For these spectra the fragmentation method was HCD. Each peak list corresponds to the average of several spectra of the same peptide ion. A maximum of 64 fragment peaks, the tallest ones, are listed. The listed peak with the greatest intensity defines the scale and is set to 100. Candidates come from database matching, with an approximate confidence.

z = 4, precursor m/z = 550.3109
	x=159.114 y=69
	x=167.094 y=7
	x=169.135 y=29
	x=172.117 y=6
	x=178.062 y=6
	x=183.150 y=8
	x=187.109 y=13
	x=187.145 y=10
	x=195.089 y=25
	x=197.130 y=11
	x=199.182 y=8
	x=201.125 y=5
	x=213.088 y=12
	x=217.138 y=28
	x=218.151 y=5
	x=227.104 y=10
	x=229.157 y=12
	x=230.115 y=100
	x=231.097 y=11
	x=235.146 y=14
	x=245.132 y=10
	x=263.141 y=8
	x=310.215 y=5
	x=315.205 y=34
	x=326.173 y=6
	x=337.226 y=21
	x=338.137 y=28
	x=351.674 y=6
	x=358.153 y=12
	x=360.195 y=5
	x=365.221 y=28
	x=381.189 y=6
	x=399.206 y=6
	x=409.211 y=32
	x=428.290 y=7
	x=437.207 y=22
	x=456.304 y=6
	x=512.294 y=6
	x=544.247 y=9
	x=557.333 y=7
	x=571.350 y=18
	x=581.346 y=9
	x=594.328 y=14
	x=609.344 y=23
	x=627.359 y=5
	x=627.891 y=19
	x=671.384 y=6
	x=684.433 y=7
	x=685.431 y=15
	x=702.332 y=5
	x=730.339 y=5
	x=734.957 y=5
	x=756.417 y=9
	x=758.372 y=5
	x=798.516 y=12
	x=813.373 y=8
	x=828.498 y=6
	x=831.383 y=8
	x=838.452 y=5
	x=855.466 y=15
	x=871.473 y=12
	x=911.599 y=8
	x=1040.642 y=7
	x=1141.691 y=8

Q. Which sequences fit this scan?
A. SVGHYWTLLTELLKEIPAK (prob. 0.99)

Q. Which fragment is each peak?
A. a2 at 159.114 | b2 at 187.109 | y2-17 at 201.125 | y2 at 218.151 | y3 at 315.205 | int GHY at 358.153 | b4 at 381.189 | y4 at 428.290 | y8(2+) at 456.304 | y5 at 557.333 | y10(2+) at 571.350 | y11(2+) at 627.891 | y17(3+) at 671.384 | y12(2+) at 684.433 | y6 at 685.431 | a6 at 702.332 | b6 at 730.339 | y13(2+) at 734.957 | y7 at 798.516 | b7-18 at 813.373 | b7 at 831.383 | y8 at 911.599 | y9 at 1040.642 | y10 at 1141.691

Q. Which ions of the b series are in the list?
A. b2, b4, b6 and b7.

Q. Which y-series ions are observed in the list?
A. y2, y3, y4, y5, y6, y7, y8, y9, y10, y11, y12, y13 and y17.

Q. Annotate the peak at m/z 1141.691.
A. That peak, m/z 1141.691, is y10: the last 10 residues (TELLKEIPAK), charge 1+.